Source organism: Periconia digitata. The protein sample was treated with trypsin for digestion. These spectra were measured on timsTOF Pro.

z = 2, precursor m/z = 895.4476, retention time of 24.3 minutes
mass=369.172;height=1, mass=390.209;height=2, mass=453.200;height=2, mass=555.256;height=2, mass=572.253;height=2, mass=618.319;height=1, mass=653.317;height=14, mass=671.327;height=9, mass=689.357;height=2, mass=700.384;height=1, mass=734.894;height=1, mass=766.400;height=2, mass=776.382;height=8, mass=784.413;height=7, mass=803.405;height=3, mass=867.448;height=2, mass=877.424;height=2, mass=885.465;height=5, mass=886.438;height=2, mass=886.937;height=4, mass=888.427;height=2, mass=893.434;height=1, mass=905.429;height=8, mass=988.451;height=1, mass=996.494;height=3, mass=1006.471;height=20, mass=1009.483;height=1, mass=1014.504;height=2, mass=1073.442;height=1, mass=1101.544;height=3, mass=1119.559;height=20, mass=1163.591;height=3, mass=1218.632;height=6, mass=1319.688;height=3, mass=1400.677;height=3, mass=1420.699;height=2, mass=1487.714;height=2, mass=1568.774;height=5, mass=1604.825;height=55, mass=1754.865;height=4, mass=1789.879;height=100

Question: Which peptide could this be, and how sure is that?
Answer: ANPSTTVITESADISQR 99%

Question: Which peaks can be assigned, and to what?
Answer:
ion	m/z
y(3)	390.209
y(5)	618.319
y(6)	689.357
y(7)	776.382
y(8)	905.429
y(9)	1006.471
y(10)	1119.559
y(11)	1218.632
y(12)	1319.688
y(15)	1604.825
b(7)	671.327
b(8)	784.413
b(9)	885.465
b(10)	1014.504
b(11)	1101.544
b(14)	1400.677
b(15)	1487.714
y(9)-H2O	988.451
b(7)-H2O	653.317
b(8)-H2O	766.400
b(9)-H2O	867.448
b(10)-H2O	996.494
parent-H2O^2+	886.438
parent-NH3^2+	886.937
parent	1789.879